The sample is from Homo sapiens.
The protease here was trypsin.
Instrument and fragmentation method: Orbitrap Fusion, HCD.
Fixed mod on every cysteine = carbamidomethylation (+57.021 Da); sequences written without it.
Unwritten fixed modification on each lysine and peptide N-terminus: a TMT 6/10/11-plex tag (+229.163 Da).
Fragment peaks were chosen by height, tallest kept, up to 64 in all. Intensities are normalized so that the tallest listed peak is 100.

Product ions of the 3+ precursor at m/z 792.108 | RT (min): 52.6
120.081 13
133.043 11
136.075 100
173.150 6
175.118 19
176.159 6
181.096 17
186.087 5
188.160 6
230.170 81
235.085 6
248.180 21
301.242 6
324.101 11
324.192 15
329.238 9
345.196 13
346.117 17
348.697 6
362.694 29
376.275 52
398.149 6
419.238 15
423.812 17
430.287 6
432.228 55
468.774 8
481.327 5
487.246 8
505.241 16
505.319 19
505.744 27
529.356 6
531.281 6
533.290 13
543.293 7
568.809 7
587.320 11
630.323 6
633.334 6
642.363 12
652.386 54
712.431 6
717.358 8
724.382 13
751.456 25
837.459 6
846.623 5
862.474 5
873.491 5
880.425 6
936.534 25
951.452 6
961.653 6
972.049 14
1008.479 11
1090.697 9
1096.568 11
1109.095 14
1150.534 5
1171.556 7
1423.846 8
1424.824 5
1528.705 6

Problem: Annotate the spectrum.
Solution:
376.275 y1
846.623 y3
423.812 y3^2
961.653 y4
481.327 y4^2
1090.697 y5
1423.846 y8
712.431 y8^2
972.049 y13^2
432.228 b2
630.323 b4
717.358 b5
880.425 b6
951.452 b7
1008.479 b8
1171.556 b9
1528.705 b12
136.075 Imm-Y
230.170 tag ion

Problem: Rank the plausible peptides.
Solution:
  SDPTSYAGYIEDLKK (99%)

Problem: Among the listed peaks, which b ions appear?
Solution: b2, b4, b5, b6, b7, b8, b9 and b12.

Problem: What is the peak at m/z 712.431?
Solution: m/z 712.431 is identified as y8^2, representing the last 8 residues (GYIEDLKK), charge 2+.